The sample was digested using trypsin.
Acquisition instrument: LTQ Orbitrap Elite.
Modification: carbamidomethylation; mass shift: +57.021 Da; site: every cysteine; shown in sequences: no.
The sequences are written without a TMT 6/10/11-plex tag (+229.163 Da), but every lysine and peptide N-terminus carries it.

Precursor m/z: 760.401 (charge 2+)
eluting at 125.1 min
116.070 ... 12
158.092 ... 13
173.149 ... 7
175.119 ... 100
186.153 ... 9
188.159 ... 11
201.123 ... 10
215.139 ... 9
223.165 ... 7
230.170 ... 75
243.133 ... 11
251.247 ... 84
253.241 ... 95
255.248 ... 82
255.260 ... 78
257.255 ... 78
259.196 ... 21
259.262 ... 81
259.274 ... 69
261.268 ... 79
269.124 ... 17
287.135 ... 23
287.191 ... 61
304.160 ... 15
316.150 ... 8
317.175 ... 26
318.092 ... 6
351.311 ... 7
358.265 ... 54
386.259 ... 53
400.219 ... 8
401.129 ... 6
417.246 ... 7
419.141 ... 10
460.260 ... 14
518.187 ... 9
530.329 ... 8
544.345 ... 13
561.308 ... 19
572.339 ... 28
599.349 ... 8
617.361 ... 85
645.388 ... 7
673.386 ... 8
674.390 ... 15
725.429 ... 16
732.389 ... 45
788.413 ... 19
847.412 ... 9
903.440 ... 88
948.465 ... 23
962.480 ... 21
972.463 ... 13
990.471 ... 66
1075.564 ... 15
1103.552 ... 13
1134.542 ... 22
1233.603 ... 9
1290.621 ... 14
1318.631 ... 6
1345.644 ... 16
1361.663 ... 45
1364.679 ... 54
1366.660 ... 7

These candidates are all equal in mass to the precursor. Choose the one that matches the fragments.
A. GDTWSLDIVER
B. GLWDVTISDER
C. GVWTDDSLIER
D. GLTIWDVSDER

It is C, GVWTDDSLIER.

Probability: 99%
Annotation: y1 at 175.119 | b6 at 903.440 | y5 at 617.361 | cleaved tag at 230.170 | b7 at 990.471 | b1 at 287.191 | a2 at 358.265 | b2 at 386.259 | y6 at 732.389 | b3 at 572.339 | y2-NH3 at 287.135 | y8 at 948.465 | y9 at 1134.542 | a7 at 962.480 | a1 at 259.196 | b5 at 788.413 | y2 at 304.160 | a8 at 1075.564 | b8 at 1103.552 | b7-H2O at 972.463 | y1-NH3 at 158.092 | a3 at 544.345 | int IE at 243.133 | int TDDS at 419.141 | int SL at 201.123 | int IE-CO at 215.139 | int WTDD at 518.187 | y7 at 847.412 | y10 at 1233.603 | y5-H2O at 599.349 | int DSL at 316.150 | y4 at 530.329 | b4 at 673.386 | y3-NH3 at 400.219 | a4 at 645.388 | y3 at 417.246 | int DDS at 318.092